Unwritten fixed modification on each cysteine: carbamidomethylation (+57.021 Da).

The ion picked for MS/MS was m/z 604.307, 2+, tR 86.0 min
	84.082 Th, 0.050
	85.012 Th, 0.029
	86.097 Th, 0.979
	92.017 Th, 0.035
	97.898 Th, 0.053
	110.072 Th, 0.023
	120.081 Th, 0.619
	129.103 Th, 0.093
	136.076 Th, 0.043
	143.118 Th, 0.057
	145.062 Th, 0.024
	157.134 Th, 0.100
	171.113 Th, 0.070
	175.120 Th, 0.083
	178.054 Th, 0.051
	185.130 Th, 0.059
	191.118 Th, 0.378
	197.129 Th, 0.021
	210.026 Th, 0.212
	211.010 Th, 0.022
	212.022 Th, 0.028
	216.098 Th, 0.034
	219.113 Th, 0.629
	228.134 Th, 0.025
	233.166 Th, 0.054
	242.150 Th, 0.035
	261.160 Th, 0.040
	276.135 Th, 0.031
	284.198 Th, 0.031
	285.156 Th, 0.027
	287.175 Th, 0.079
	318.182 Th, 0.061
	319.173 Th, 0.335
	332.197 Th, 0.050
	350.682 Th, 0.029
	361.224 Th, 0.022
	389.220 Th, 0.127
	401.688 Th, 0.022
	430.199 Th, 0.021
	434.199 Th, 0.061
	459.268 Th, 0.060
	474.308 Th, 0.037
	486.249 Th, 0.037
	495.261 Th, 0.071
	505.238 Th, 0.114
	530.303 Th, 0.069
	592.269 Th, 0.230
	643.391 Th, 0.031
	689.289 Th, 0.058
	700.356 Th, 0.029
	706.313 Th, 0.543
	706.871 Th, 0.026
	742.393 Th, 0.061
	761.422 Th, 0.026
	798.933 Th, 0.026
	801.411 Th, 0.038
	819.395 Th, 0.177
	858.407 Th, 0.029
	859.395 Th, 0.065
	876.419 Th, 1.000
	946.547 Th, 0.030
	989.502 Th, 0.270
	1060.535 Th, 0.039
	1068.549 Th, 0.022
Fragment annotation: 86.097 imm L/I | 120.081 imm F | 143.118 internal IG-CO | 145.062 internal GS | 157.134 internal AI-CO | 171.113 internal IG | 175.120 y1+ | 185.130 internal AI | 191.118 a2+ | 219.113 b2+ | 228.134 internal LN | 242.150 internal AIG | 284.198 internal IGL | 285.156 internal GLN | 319.173 y3+ | 332.197 b3+ | 361.224 a4+ | 389.220 b4+ | 401.688 y8-NH3++ | 430.199 y9-NH3++ | 434.199 y4+ | 486.249 y10-H2O++ | 505.238 y5+ | 592.269 y6+ | 689.289 y7-NH3+ | 706.313 y7+ | 819.395 y8+ | 858.407 y9-H2O+ | 859.395 y9-NH3+ | 876.419 y9+ | 989.502 y10+ | 1060.535 y11+
Sequences that fit: {"FAIGLNSADGSR": "99%"}
PTMs: none
Monoisotopic mass: 1206.5993 Da

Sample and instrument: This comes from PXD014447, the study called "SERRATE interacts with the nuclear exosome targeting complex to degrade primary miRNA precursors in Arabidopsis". Sampled organism(s): Arabidopsis thaliana. The proteins were cleaved with trypsin. What were the spectra measured on? Q Exactive.